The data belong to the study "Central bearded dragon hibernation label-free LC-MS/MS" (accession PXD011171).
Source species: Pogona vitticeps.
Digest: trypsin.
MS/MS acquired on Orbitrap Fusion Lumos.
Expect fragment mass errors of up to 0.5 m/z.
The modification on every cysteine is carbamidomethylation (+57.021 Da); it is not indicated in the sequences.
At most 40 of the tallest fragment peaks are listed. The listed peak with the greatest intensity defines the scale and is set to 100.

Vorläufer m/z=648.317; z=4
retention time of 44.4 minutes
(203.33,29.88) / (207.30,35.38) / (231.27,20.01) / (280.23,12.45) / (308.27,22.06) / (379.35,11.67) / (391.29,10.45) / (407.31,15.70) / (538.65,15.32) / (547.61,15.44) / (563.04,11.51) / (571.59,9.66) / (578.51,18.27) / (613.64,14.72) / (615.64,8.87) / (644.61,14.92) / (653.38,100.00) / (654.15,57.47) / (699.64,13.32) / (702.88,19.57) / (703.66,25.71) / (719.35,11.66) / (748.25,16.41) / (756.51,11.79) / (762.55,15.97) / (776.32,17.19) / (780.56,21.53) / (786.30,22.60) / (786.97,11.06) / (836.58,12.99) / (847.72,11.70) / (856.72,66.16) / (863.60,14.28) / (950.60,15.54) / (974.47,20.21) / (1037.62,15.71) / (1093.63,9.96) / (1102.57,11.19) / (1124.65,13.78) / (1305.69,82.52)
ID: SFNSGSRETLNGDTSSSTLAAKGFR
Estimated probability: 99%
Modified residues: none
Theoretical neutral mass: 2589.2419 Da
Matched intensity: 26%
Bond coverage: 11 of 24
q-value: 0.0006
Species: Pogona vitticeps
Neutral mass: 2589.239 Da
Order not shown by the fragments: S1-F2, N3-L10, G12-D13, L19-A20, A21-K22, G23-R25
Fragment annotation: 207.30 (a2), 786.30 (y23^3), 578.51 (y5), 762.55 (y7), 1037.62 (y10), 950.60 (y9), 613.64 (y12^2), 863.60 (y8), 1124.65 (y11), 699.64 (y14^2), 756.51 (y15^2), 379.35 (y3), 719.35 (b7-NH3 or y21^3), 563.04 (y11^2)